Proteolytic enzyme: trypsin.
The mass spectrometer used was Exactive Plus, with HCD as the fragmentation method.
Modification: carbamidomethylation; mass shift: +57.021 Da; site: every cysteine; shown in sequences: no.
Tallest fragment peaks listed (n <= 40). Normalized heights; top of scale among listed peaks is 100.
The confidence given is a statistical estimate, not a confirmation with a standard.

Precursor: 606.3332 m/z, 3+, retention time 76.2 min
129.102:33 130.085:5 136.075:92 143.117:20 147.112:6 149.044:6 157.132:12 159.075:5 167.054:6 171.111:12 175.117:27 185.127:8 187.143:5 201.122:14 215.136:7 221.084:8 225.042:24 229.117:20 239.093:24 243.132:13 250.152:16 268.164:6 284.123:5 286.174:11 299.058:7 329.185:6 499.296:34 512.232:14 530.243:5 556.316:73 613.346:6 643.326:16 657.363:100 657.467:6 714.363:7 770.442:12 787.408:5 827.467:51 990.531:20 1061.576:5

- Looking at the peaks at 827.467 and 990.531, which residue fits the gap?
  Between the peaks lies a gap of 163.064, matching tyrosine (Y), for which the residue mass is 163.063.

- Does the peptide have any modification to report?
  No modification to report.

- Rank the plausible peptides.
  IDLETALAYGITGPNLR 0.99

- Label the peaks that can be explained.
  657.363 = y6, 136.075 = Y immonium, 556.316 = y5, 827.467 = y8, 499.296 = y4, 175.117 = y1, 143.117 = internal-GI-CO, 229.117 = b2, 990.531 = y9, 643.326 = b6, 250.152 = y4^2, 201.122 = a2, 243.132 = internal-LE, 157.132 = internal-AL-CO, 171.111 = internal-GI, 770.442 = y7, 286.174 = internal-TAL, 185.127 = internal-AL, 215.136 = internal-IT, 329.185 = y6^2, 268.164 = internal-TAL-H2O, 1061.576 = y10, 187.143 = internal-IT-CO, 159.075 = internal-TG

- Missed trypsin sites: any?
  It has none.

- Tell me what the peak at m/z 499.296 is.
  m/z 499.296 corresponds to y4, i.e. the last 4 residues (PNLR), charge 1+.